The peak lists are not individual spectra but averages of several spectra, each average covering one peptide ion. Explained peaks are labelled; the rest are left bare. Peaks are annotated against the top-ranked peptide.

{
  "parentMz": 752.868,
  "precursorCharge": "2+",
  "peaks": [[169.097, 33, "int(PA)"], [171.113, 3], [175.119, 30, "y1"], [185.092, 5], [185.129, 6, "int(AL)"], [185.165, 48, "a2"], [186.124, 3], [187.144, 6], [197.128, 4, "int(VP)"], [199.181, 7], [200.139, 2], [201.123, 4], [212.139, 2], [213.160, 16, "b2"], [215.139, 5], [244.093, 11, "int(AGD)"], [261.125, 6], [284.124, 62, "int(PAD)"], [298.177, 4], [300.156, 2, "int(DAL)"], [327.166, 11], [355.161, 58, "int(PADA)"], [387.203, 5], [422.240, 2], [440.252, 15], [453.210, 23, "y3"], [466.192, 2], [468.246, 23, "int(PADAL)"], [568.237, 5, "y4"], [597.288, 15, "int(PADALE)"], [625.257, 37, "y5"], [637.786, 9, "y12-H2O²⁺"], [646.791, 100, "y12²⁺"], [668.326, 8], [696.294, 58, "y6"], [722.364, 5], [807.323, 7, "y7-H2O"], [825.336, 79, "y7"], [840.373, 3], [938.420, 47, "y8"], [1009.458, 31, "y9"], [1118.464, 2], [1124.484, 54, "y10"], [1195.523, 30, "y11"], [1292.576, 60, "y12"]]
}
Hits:
1) LVPADALEAGDYDR | 0.99
Chemical formula: C65H101N17O24
Protein match: KHG/KDPG aldolase (eda, P0A955)
Position in protein: 186-199
Organism: Escherichia coli

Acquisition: In terms of species, the sample is from Escherichia coli. Dissociation method: HCD.